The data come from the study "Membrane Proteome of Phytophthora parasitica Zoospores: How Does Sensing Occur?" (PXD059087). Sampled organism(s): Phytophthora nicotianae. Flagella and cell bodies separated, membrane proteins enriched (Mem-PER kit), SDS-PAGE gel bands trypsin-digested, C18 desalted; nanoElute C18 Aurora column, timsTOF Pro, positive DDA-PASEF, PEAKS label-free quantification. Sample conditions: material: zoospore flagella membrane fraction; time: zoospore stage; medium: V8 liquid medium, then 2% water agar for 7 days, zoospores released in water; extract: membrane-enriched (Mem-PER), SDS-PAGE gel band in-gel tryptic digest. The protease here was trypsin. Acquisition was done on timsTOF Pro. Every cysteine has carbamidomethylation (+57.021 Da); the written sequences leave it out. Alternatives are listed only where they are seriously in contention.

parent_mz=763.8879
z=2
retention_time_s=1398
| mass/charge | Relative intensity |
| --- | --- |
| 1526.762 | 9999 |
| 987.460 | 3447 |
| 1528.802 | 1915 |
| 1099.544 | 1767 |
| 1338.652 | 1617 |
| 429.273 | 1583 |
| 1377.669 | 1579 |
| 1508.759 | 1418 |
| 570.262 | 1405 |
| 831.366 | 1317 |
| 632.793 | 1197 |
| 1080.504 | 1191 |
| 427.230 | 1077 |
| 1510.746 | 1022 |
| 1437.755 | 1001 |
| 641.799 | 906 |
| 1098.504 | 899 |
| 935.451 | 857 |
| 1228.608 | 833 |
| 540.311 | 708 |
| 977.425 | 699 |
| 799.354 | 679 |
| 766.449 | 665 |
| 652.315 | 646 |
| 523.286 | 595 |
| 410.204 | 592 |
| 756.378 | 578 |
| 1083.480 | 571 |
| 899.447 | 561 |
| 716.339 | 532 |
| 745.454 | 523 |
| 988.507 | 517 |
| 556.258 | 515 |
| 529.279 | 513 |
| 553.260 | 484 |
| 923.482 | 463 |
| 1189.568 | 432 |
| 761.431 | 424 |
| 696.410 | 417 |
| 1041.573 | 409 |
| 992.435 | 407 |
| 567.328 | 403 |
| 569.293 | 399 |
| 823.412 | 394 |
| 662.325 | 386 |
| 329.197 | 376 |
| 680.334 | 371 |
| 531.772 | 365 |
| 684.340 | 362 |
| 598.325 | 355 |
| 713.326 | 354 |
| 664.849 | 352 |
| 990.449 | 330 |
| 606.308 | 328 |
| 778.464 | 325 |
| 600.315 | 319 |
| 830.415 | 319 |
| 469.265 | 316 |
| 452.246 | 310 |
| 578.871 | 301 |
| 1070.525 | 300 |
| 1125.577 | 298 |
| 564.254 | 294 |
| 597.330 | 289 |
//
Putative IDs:
#1 LNAQIGVDTHAAM(+15.99)VA (prob. 0.80)
#2 LNAQIGVDTH(+15.99)AAMVA (prob. 0.15)
Same sequence; the site is what is uncertain.
Assignments, taking the likeliest candidate: 716.339 (y7); 831.366 (y8 +D); 987.460 (y10 +GV); 1228.608 (y12 +QI); 427.230 (b4); 540.311 (b5 +I); 597.330 (b6 +G); 696.410 (b7 +V); 1338.652 (b13); 641.799 (y13-NH3^2); 410.204 (b4-NH3); 523.286 (b5-NH3); 1526.762 (precursor)